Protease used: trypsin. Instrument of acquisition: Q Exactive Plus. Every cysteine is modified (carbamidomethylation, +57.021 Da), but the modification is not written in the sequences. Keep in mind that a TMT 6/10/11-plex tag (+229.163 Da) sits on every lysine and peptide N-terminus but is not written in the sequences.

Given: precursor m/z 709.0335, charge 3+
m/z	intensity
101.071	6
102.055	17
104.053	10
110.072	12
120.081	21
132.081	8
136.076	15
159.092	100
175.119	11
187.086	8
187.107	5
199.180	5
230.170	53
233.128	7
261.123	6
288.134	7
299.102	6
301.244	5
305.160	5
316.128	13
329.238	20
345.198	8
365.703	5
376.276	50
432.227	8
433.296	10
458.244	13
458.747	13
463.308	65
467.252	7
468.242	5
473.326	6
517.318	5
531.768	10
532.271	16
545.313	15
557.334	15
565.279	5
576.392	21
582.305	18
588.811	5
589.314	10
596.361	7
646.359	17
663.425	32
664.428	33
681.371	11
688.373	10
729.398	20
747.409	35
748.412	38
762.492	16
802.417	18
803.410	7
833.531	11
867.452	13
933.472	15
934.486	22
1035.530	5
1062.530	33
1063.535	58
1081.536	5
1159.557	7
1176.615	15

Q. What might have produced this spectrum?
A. {"VPMMNLEDVWVPYFR": 0.99}

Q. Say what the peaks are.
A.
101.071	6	?
102.055	17	Imm-E
104.053	10	Imm-M
110.072	12	?
120.081	21	Imm-F
132.081	8	?
136.076	15	Imm-Y
159.092	100	Imm-W
175.119	11	y1
187.086	8	?
187.107	5	?
199.180	5	?
230.170	53	tag ion
233.128	7	?
261.123	6	?
288.134	7	?
299.102	6	?
301.244	5	a1
305.160	5	y2-NH3
316.128	13	?
329.238	20	b1
345.198	8	?
365.703	5	?
376.276	50	?
432.227	8	?
433.296	10	?
458.244	13	?
458.747	13	?
463.308	65	?
467.252	7	?
468.242	5	?
473.326	6	?
517.318	5	?
531.768	10	?
532.271	16	y8-H2O++
545.313	15	?
557.334	15	b3
565.279	5	y4-NH3
576.392	21	?
582.305	18	y4
588.811	5	?
589.314	10	?
596.361	7	?
646.359	17	?
663.425	32	?
664.428	33	?
681.371	11	y5
688.373	10	b4
729.398	20	?
747.409	35	?
748.412	38	?
762.492	16	?
802.417	18	b5
803.410	7	?
833.531	11	?
867.452	13	y6
933.472	15	?
934.486	22	?
1035.530	5	?
1062.530	33	?
1063.535	58	y8-H2O
1081.536	5	y8
1159.557	7	b8
1176.615	15	?
Likely co-fragmented peptide: DSITTWEILAVSLSK/3 at m/z 707.75, with 376.276: y1 | 432.227: b2 | 463.308: y2 | 545.313: b3 | 576.392: y3 | 646.359: b4 | 663.425: y4 | 747.409: b5 | 762.492: y5 | 833.531: y6 | 1062.530: b7